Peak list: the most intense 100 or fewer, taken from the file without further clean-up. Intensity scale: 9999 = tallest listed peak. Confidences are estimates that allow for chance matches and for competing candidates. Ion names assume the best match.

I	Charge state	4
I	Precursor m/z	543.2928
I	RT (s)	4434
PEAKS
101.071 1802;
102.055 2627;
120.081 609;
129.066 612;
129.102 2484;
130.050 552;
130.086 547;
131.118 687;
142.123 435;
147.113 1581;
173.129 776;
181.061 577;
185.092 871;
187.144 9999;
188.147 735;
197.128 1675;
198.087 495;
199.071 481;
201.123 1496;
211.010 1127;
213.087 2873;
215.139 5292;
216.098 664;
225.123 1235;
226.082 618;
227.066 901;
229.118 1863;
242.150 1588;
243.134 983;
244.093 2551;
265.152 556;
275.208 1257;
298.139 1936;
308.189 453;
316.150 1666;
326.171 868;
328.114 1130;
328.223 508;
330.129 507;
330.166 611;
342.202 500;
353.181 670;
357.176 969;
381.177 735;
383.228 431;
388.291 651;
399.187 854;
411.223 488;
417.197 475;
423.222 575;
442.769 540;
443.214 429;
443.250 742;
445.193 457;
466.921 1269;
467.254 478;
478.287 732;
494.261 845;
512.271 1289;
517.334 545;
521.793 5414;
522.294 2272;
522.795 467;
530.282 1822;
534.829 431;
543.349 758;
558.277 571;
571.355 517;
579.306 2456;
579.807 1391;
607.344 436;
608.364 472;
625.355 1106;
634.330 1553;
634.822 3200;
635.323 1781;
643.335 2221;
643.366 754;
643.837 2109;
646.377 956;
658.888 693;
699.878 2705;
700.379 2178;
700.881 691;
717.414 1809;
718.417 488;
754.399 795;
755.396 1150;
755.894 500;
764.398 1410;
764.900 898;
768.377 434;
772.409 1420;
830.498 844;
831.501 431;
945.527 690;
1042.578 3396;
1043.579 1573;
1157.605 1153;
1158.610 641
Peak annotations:
147.113  y1
275.208  y2
388.291  y3
517.334  y4
646.377  y5
717.414  y6
830.498  y7
945.527  y8
1042.578  y9
521.793  y9 2+
1157.605  y10
579.306  y10 2+
643.335  y11 2+
699.878  y12 2+
466.921  y12 3+
764.398  y13 2+
215.139  b2
328.223  b3
443.250  b4
530.282  b5
643.366  b6
772.409  b7
129.102  y1-H2O
130.086  y1-NH3
634.330  y11-H2O 2+
634.822  y11-NH3 2+
755.396  y13-H2O 2+
197.128  b2-H2O
512.271  b5-H2O
625.355  b6-H2O
754.399  b7-H2O
187.144  a2
173.129  internal SL-CO
185.092  internal DP-CO
201.123  internal SL
213.087  internal DP
216.098  internal QD-CO
225.123  internal LE-H2O
229.118  internal LD
242.150  internal IQ
243.134  internal LE
244.093  internal QD
298.139  internal LDS-H2O
316.150  internal LDS
326.171  internal PDL
328.114  internal DPD
330.129  internal AEE
330.166  internal SLE
342.202  internal ILD
357.176  internal IQD
443.214  internal LAEE
445.193  internal DSLE
101.071  Q immonium
102.055  E immonium
188.147  a2 isotope
467.254  y12 3+ isotope
522.294  y9 2+ isotope
522.795  y9 2+ 2nd isotope
579.807  y10 2+ isotope
635.323  y11-NH3 2+ isotope
643.837  y11 2+ isotope
700.379  y12 2+ isotope
700.881  y12 2+ 2nd isotope
718.417  y6 isotope
755.894  y13-H2O 2+ isotope
764.900  y13 2+ isotope
831.501  y7 isotope
1043.579  y9 isotope
1158.610  y10 isotope
Top candidate: TILDSLEIQDPDLAEEIKK (confidence 99%)
Formula: C95H160N22O35; Calculated monoisotopic mass: 2169.1416 Da; Mass error: +0.2 ppm; Intensity explained: 85%; Bonds covered: 17 of 18; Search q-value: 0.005; Protein: Flagellar motor switch protein FliG (fliG, P23448); Location: 218-236; Neutral mass: 2169.142 Da

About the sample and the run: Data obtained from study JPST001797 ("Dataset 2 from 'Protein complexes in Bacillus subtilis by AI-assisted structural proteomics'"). Material from Bacillus subtilis subsp. subtilis str. 168 was analysed. Sample details: strain: 168; material: cell debris (insoluble fraction); treatment: in-cell crosslinking with DSSO; fraction: SCX 2, SEC 8. The protease here was trypsin. Instrument used: Q Exactive HF.